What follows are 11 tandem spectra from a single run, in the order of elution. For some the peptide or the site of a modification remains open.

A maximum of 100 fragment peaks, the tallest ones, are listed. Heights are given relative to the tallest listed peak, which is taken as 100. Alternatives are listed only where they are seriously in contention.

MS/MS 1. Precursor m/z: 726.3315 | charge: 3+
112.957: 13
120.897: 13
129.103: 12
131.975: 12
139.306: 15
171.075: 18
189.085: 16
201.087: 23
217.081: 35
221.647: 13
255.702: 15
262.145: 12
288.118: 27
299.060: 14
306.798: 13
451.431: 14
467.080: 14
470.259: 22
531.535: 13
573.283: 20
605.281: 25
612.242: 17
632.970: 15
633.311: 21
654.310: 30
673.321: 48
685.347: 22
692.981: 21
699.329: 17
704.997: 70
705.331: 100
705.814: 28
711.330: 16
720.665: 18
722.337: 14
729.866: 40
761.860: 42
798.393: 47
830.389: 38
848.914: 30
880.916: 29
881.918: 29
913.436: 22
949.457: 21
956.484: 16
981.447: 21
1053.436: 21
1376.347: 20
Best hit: TDAETHLAEM[Oxidation]RQEAQSTSR (fairly confident)
Theoretical neutral mass: 2175.9815 Da; Bond coverage: 8 of 18; Protein: Nuclear mitotic apparatus protein 1 (Numa1, E9Q7G0); Species: Mus musculus; Precursor neutral mass: 2175.973 Da; Order not fixed by the main ion series: T1-D2, A8-E9, M10-T17, S18-R19
Assignments:
mz,ion
705.331,y12 2+
704.997,precursor-CH4SO 3+
673.321,y12-CH4SO 2+
798.393,y14-CH4SO 2+
761.860,y13 2+
729.866,y13-CH4SO 2+
830.389,y14 2+
217.081,b2
654.310,y17 3+
848.914,y15-CH4SO 2+
880.916,y15 2+
288.118,b3
605.281,y10 2+
573.283,y10-CH4SO 2+
720.665,precursor-NH3 3+
189.085,a2
262.145,y2

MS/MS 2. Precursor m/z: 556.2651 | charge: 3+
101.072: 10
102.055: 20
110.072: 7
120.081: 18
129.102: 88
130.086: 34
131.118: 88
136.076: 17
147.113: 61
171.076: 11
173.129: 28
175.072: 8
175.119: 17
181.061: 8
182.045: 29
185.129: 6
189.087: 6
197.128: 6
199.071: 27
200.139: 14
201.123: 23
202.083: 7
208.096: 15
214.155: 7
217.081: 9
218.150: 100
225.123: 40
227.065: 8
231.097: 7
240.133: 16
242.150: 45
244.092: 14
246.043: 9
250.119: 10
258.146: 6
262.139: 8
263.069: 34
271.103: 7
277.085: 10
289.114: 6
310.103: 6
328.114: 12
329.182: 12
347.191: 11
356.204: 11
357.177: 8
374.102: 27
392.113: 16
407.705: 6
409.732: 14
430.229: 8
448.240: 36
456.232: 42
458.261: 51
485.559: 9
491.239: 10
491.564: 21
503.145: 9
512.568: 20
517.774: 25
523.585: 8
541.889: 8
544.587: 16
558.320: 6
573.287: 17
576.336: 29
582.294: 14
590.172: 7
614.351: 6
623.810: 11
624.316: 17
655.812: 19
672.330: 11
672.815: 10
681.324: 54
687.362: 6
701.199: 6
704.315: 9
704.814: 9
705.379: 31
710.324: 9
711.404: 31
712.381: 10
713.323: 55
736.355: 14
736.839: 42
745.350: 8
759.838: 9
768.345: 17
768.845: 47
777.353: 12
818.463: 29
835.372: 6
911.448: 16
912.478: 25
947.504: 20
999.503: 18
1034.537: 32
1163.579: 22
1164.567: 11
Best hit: IQDM[Oxidation]ESELEKTEAK (confident)
Theoretical neutral mass: 1665.7767 Da; Bond coverage: 13 of 13; Protein: Hyaluronan mediated motility receptor (Hmmr, Q00547); Species: Mus musculus; Precursor neutral mass: 1665.773 Da; Order not fixed by the main ion series: none
Assignments:
mz,ion
218.150,y2
129.102,y1-H2O
147.113,y1
713.323,y12 2+
681.324,y12-CH4SO 2+
768.845,y13-NH3 2+
242.150,b2
225.123,b2-NH3
448.240,y4
263.069,internal DM[Oxidation]
130.086,y1-NH3
1034.537,y9
705.379,y6
576.336,y5
818.463,y7
374.102,internal DM[Oxidation]E-H2O
199.071,internal ES-H2O
517.774,y9 2+
201.123,y2-NH3
1163.579,y10
102.055,imm. E
947.504,y8
655.812,y11 2+
573.287,y10-H2O 2+
768.345,y13-H2O 2+
240.133,internal EK-H2O
392.113,internal DM[Oxidation]E
582.294,y10 2+
200.139,y2-H2O
409.732,y7 2+
244.092,internal QD
777.353,y13 2+
329.182,a3
347.191,y3
623.810,y11-CH4SO 2+
277.085,internal M[Oxidation]E
101.072,imm. Q
217.081,internal ES
704.814,y12-NH3 2+
704.315,y12-H2O 2+
357.177,b3
745.350,y13-CH4SO 2+
430.229,y4-H2O
231.097,internal TE
214.155,a2
258.146,internal EK
687.362,y6-H2O
558.320,y5-H2O
189.087,internal ES-CO

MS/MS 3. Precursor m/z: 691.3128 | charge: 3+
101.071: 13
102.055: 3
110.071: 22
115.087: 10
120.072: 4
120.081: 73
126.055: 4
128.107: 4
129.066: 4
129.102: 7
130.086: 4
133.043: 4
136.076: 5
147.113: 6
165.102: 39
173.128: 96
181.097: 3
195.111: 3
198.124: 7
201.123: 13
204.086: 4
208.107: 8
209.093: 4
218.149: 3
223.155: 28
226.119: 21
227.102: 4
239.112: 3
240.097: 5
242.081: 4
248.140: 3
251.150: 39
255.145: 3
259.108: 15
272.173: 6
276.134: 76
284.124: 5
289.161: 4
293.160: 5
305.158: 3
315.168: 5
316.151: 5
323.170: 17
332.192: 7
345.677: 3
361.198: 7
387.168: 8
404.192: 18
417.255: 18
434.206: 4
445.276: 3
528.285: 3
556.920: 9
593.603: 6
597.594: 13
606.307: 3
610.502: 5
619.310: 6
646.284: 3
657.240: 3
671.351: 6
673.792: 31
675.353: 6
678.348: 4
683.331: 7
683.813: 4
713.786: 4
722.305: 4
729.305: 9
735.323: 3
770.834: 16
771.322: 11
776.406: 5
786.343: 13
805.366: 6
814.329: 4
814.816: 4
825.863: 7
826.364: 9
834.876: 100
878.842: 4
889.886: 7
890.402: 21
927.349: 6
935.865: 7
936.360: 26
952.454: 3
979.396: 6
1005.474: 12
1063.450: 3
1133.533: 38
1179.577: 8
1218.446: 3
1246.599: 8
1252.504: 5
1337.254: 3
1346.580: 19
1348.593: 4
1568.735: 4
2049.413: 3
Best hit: FQQPPQPEGEEDASDGGRK (confident)
Theoretical neutral mass: 2070.9243 Da; Bond coverage: 11 of 18; Protein: RNA cytosine C(5)-methyltransferase NSUN2 (Nsun2, Q1HFZ0); Species: Mus musculus; Precursor neutral mass: 2070.917 Da; Order not fixed by the main ion series: F1-Q2, P5-Q6, P7-E8, S14-D15, G16-R18
Assignments:
mz,ion
834.876,y16 2+
276.134,b2
120.081,imm. F
673.792,y13 2+
890.402,y17-NH3 2+
1346.580,y13
404.192,b3
417.255,y4
323.170,internal QPP
259.108,b2-NH3
786.343,y15 2+
101.071,imm. Q
556.920,y16 3+
729.305,y14-NH3 2+
826.364,y16-NH3 2+
387.168,b3-NH3
129.102,y1-H2O
825.863,y16-H2O 2+
889.886,y17-H2O 2+
805.366,y8
619.310,y6
147.113,y1
284.124,internal PEG
130.086,y1-NH3
248.140,a2
345.677,y7 2+
1063.450,y10
952.454,b8
102.055,imm. E

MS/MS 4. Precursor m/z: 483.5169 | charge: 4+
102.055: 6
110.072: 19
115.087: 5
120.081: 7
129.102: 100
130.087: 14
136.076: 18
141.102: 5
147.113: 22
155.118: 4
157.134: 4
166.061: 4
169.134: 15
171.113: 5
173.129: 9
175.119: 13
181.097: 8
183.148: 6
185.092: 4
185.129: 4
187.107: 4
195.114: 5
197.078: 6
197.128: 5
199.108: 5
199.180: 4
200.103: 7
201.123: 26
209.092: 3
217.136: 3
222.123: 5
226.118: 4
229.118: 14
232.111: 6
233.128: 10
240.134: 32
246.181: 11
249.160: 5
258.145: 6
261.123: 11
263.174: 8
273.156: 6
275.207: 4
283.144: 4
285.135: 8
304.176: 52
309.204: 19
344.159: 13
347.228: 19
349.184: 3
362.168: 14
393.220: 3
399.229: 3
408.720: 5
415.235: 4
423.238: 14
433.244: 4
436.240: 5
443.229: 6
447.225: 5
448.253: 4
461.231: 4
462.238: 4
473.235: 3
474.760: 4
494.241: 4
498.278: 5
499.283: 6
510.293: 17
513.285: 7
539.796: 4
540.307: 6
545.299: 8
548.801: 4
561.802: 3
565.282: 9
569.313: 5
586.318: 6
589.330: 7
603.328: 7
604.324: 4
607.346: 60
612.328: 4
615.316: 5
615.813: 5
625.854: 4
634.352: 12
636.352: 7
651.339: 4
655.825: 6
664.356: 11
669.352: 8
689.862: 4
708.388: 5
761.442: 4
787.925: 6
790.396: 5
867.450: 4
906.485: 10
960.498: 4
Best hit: VEKPVSQKEPTTPYTVK (confident)
Theoretical neutral mass: 1930.0411 Da; Bond coverage: 10 of 16; Protein: Probable RNA-binding protein 19 (Rbm19, Q8R3C6); Species: Mus musculus; Precursor neutral mass: 1930.038 Da; Order not fixed by the main ion series: V1-E2, P4-V5, S6-E9, P10-T11
Assignments:
mz,ion
129.102,y1-H2O
607.346,y5
304.176,y5 2+
201.123,a2
147.113,y1
347.228,y3
136.076,imm. Y
510.293,y4
229.118,b2
130.087,y1-NH3
362.168,internal TPY
344.159,internal TPY-H2O
246.181,y2
906.485,y8
669.352,internal PVSQKE
513.285,b9 2+
603.328,b11-H2O 2+
589.330,y5-H2O
102.055,imm. E
787.925,y14 2+
708.388,y6
689.862,y12 2+
612.328,b11 2+
473.235,internal SQKE

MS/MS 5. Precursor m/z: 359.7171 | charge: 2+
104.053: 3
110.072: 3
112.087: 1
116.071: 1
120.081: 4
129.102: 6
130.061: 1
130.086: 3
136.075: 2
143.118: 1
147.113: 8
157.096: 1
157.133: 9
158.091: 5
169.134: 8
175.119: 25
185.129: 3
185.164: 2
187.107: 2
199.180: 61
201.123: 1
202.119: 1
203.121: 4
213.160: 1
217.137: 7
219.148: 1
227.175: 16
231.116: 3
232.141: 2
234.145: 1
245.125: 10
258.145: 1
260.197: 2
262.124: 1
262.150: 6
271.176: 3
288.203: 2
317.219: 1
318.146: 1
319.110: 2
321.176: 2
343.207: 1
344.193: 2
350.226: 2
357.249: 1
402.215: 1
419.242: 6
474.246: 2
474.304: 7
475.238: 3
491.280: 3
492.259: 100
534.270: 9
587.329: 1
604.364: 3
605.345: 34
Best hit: not identified
Precursor neutral mass: 717.420 Da

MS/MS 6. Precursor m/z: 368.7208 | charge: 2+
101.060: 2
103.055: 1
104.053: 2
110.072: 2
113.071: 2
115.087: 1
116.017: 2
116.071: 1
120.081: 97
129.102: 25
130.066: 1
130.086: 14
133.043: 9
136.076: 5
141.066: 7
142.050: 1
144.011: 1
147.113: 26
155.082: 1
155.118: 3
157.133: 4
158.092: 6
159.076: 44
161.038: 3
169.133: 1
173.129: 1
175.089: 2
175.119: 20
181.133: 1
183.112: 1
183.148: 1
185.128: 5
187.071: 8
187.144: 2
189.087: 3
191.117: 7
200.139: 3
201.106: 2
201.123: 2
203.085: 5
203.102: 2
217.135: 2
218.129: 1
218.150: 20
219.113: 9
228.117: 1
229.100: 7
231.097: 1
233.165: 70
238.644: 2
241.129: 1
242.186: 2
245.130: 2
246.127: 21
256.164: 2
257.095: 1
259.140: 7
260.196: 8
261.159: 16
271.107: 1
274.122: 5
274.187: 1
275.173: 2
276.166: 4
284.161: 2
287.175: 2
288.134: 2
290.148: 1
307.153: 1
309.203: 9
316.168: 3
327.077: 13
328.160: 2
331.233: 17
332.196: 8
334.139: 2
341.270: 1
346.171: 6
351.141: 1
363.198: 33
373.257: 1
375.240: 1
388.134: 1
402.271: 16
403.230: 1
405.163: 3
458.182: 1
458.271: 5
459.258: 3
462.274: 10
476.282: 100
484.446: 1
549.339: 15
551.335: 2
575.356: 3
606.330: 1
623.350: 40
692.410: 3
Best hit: unidentified
Precursor neutral mass: 735.427 Da

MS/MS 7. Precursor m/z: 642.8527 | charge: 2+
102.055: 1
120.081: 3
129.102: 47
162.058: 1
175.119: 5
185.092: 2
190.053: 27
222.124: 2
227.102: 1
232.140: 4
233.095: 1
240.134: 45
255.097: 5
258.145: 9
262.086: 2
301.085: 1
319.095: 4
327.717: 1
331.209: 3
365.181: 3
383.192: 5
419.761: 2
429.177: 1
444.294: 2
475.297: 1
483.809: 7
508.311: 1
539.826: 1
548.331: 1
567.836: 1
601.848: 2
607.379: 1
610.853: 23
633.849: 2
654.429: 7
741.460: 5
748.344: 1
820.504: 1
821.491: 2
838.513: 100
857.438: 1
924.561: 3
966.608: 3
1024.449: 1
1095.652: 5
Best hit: KESLENRVPGR (tentative)
Precursor neutral mass: 1283.691 Da
Assignments:
mz,ion
240.134,b2-H2O
258.145,b2
175.119,y1
232.140,y2
633.849,precursor-H2O 2+
857.438,b7
102.055,imm. E

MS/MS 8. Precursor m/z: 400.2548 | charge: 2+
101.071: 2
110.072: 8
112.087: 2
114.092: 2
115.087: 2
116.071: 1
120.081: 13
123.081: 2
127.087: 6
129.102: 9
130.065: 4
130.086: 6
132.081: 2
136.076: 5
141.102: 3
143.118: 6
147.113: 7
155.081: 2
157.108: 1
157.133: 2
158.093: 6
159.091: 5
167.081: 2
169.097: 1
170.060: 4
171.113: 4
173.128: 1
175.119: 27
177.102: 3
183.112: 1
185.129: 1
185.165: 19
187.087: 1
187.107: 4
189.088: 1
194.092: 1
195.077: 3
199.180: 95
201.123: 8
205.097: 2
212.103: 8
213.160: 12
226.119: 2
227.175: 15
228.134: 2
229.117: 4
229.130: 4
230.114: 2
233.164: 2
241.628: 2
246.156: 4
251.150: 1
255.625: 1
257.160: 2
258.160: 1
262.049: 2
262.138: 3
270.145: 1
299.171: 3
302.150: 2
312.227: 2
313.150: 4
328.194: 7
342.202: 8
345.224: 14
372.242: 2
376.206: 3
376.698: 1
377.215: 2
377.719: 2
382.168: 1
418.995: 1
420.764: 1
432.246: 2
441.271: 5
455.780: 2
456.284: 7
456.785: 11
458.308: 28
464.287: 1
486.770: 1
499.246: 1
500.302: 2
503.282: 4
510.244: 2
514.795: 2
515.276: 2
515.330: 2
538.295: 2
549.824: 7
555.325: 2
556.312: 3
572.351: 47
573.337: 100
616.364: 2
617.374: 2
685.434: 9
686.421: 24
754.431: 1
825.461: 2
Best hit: LLDIVAR (fairly confident)
Theoretical neutral mass: 798.4963 Da; Bond coverage: 6 of 6; Protein: Heat shock protein 75 kDa, mitochondrial (Trap1, Q9CQN1); Species: Mus musculus; Precursor neutral mass: 798.495 Da; Order not fixed by the main ion series: none
Assignments:
mz,ion
573.337,y5
199.180,a2
458.308,y4
175.119,y1
686.421,y6
185.165,internal IV-CO
227.175,b2
345.224,y3
213.160,internal IV
201.123,internal LD-CO
342.202,b3
328.194,y3-NH3
143.118,internal VA-CO
158.093,y1-NH3
441.271,internal LDIV
246.156,y2
229.117,internal LD
171.113,internal VA
229.130,y2-NH3
556.312,y5-NH3
112.087,imm. R-NH3
555.325,y5-H2O
157.108,y1-H2O
Apparently also in the isolation window: APGFAHLAGLDK (3+, m/z 399.55): y1 147.113, b2 169.097, b3 226.119, y2 262.138, y4 432.246, y5 503.282, y6 616.364

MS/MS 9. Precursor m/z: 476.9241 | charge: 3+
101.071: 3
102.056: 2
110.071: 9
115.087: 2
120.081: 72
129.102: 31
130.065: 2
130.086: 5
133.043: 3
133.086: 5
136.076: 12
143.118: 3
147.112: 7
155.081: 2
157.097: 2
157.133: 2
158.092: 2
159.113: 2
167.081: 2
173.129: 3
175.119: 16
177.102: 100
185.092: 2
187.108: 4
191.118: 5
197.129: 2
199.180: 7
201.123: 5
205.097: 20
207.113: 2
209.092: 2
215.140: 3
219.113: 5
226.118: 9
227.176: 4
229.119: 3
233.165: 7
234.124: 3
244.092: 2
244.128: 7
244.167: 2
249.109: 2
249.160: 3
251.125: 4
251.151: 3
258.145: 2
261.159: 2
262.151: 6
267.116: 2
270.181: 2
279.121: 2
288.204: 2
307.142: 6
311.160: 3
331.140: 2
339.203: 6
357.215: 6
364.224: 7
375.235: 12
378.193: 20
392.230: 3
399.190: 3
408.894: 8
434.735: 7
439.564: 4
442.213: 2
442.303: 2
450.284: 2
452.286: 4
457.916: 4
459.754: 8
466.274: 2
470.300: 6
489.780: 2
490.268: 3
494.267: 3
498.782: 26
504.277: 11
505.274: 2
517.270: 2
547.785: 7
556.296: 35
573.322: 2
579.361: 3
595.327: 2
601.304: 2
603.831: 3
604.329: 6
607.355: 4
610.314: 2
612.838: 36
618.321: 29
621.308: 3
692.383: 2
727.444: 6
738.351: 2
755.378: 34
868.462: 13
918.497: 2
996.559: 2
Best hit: GFLDKLHNEISR (confident)
Theoretical neutral mass: 1427.7521 Da; Bond coverage: 11 of 11; Protein: Intraflagellar transport protein 57 homolog (Ift57, Q8BXG3); Species: Mus musculus; Precursor neutral mass: 1427.750 Da; Order not fixed by the main ion series: none
Assignments:
mz,ion
177.102,a2
120.081,imm. F
612.838,y10 2+
556.296,y9 2+
755.378,y6
618.321,y5
498.782,y8 2+
378.193,y6 2+
205.097,b2
175.119,y1
868.462,y7
375.235,y3
504.277,y4
110.071,imm. H
408.894,y10 3+
244.128,y4-NH3 2+
434.735,y7 2+
233.165,internal FL-CO
547.785,y9-NH3 2+
262.151,y2
470.300,internal LDKL
604.329,y10-NH3 2+
357.215,internal LDK
201.123,internal IS
457.916,y11 3+
251.151,internal LH
603.831,y10-H2O 2+
229.119,internal LD
173.129,internal IS-CO
490.268,y8-NH3 2+
738.351,y6-NH3
102.056,imm. E
158.092,y1-NH3
996.559,y8
244.092,internal NE
261.159,internal FL
489.780,y8-H2O 2+

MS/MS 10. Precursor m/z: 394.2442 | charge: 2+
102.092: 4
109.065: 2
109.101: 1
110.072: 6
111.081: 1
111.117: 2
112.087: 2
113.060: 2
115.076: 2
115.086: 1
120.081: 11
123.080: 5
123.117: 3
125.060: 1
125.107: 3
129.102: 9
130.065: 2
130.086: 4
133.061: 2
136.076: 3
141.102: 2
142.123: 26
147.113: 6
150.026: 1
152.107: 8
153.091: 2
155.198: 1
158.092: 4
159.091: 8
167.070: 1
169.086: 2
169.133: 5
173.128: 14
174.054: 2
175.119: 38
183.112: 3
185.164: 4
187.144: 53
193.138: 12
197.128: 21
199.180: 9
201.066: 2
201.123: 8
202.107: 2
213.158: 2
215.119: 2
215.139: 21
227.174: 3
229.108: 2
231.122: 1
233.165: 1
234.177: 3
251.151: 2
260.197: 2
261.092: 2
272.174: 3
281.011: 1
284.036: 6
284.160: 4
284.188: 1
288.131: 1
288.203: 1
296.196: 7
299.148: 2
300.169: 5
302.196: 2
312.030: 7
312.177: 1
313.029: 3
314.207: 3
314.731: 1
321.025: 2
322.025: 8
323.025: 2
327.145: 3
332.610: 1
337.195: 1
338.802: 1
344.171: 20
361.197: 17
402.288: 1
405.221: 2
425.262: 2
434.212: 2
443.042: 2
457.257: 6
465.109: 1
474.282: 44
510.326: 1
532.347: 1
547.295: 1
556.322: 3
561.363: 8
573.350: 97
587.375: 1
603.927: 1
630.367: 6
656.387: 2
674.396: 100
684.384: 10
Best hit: not identified
Precursor neutral mass: 786.474 Da

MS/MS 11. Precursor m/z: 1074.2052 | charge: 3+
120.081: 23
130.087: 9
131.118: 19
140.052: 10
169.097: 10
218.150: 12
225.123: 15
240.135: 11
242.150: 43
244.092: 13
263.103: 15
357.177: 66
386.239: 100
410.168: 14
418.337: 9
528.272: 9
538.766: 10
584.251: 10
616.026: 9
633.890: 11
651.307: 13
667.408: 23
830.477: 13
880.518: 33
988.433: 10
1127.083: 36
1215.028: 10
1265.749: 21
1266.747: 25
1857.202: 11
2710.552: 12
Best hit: LQDFFTTDPDLEEFQEPPKLYPAIPAAK (fairly confident)
Theoretical neutral mass: 3219.6016 Da; Bond coverage: 9 of 27; Protein: DNA (cytosine-5)-methyltransferase 3B (Dnmt3b, Q3KR45); Species: Mus musculus; Precursor neutral mass: 3219.594 Da; Order not fixed by the main ion series: L1-Q2, T6-D8, P9-E16, P17-L20, P22-I24, P25-A26, A27-K28
Assignments:
mz,ion
386.239,y4
357.177,b3
242.150,b2
1127.083,y20 2+
1266.747,y12 isotope
667.408,y7
120.081,imm. F
1265.749,y12
263.103,internal DF
225.123,b2-NH3
410.168,internal DFF
830.477,y8
244.092,internal QD
651.307,b5
218.150,y2
240.135,internal PAA
584.251,internal PDLEE
169.097,internal PA
130.087,y1-NH3

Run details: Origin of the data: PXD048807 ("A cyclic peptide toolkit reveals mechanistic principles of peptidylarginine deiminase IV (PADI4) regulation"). Sampled organism(s): Mus musculus. Conditions of this sample: strain: E14 mouse embryonic stem cells; material: cell lysate; genotype: stable expression of human PADI4; extract: cyclic peptide pull-down. The peptides result from digestion with trypsin. Instrument: Q Exactive; fragmentation: HCD.